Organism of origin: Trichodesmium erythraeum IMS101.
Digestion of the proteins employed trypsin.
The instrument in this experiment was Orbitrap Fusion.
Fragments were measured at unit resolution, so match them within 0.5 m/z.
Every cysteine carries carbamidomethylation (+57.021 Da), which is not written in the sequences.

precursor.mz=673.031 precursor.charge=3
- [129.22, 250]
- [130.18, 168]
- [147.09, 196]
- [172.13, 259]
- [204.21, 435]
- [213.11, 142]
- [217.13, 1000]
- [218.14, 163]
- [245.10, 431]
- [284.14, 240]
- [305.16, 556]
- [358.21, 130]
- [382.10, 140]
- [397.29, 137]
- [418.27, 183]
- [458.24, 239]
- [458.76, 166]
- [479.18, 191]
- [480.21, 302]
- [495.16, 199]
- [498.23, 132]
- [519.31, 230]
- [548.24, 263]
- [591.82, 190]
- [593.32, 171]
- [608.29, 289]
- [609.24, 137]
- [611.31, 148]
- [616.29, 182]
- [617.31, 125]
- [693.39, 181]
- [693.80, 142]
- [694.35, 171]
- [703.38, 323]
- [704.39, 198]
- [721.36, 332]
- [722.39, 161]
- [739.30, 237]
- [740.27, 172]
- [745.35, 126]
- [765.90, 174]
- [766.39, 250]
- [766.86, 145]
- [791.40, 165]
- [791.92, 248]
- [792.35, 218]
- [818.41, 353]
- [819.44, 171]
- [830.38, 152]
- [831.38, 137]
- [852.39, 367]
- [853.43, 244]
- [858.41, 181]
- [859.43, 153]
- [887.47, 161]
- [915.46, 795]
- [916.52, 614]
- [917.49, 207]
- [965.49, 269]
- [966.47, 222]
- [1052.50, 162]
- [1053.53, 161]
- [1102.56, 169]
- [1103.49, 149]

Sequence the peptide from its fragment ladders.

The precursor is at m/z 673.031, its charge is 3+, and its neutral mass is 2016.071 Da.

y series, read from the C-terminus, beginning at water plus a proton (19.018):
y1 147.09: +128.07 = K/Q
y2 204.21: +57.12 = G
y3 305.16: +100.95 = T
y4 418.27: +113.11 = L/I
y5 519.31: +101.04 = T
y7 703.38: +184.07 = a gap that fits A + L/I, or P + S (order open)
y8 818.41: +115.03 = D
y9 915.46: +97.05 = P
y10 1052.50: +137.04 = H
Last y -> MH+ (whole peptide): 964.58 = an unread stretch

The b series goes from the N-terminus, and its starting value is a proton (1.007):
b2 245.10: +244.09 = a gap that fits D + E, or F + P, or L/I + M, or M(+15.99) + P (order open)
b3 358.21: +113.11 = L/I
b 739.30: +381.09 = an unread stretch
b 852.39: +113.09 = L/I
b 965.49: +113.10 = L/I
b 1102.56: +137.07 = H

What the steps support is (244.09 Da)L(381.09 Da)LLHPD(184.07 Da)TLTG(K/Q); they leave the rest open. Read L as L or I.

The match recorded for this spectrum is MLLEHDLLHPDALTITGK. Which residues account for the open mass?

ML accounts for the 244.09 gap (calc. 244.125).
EHD accounts for the 381.09 gap (calc. 381.128).
AL accounts for the 184.07 gap (calc. 184.121).
Calculated mass 2016.071 Da; observed 2016.071 Da.

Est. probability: 99%
Identified fragments:
| m/z | ion |
|---|---|
| 147.09 | y1 |
| 204.21 | y2 |
| 217.13 | a2 |
| 245.10 | b2 |
| 305.16 | y3 |
| 358.21 | b3 |
| 418.27 | y4 |
| 458.24 | y9(2+) |
| 519.31 | y5 |
| 693.39 | b12(2+) |
| 703.38 | y7 |
| 721.36 | b6-18 |
| 722.39 | b6-18 13C |
| 739.30 | b6 |
| 766.39 | y14(2+) |
| 791.40 | b14-18(2+) |
| 818.41 | y8 |
| 819.44 | y8 13C |
| 830.38 | y15(2+) |
| 852.39 | b7 |
| 853.43 | b7 13C |
| 887.47 | y16(2+) |
| 915.46 | y9 |
| 965.49 | b8 |
| 1052.50 | y10 |
| 1102.56 | b9 |
| 1103.49 | b9 13C |